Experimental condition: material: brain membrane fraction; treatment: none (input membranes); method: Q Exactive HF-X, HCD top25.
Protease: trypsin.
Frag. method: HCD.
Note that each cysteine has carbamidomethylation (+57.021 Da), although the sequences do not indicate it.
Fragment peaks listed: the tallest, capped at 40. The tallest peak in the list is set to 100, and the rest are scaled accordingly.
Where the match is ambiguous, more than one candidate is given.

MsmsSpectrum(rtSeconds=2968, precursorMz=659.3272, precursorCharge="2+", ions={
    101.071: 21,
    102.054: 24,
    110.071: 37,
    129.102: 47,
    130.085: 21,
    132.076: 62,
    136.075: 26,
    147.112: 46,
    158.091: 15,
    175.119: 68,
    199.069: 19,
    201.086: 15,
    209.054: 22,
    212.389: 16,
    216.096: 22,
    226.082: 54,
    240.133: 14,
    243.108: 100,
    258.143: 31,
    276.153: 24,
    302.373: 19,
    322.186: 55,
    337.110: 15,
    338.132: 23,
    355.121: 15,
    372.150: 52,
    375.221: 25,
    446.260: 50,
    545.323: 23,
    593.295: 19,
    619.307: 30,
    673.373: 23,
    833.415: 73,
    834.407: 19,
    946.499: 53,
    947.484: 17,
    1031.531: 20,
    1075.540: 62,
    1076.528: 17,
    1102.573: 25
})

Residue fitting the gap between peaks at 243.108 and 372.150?
The difference is 129.042, which corresponds to glutamate (E), residue mass 129.043.

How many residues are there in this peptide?
Length: 11 residues.

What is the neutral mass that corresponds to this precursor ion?
From (m/z − 1.00728) × 2 we get 1316.640 Da.

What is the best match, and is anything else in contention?
NQELCQVAVEK
Confidence: confident, 99%

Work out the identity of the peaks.
- y1, 147.112
- y2, 276.153
- y3, 375.221
- y4, 446.260
- y5, 545.323
- y7, 833.415
- y8, 946.499
- y9, 1075.540
- b2, 243.108
- b3, 372.150
- y1-H2O, 129.102
- y1-NH3, 130.085
- y2-H2O, 258.143
- y10-H2O^2, 593.295
- b2-NH3, 226.082
- b3-NH3, 355.121
- imm(Q), 101.071
- imm(E), 102.054
- y7+i, 834.407
- y9+i, 1076.528

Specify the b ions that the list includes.
b2 and b3.

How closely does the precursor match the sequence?
+0.3 ppm, based on a calculated m/z of 659.3270.

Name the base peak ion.
The identity of the m/z 243.108 peak is b2: the first 2 residues (NQ), charge 1+.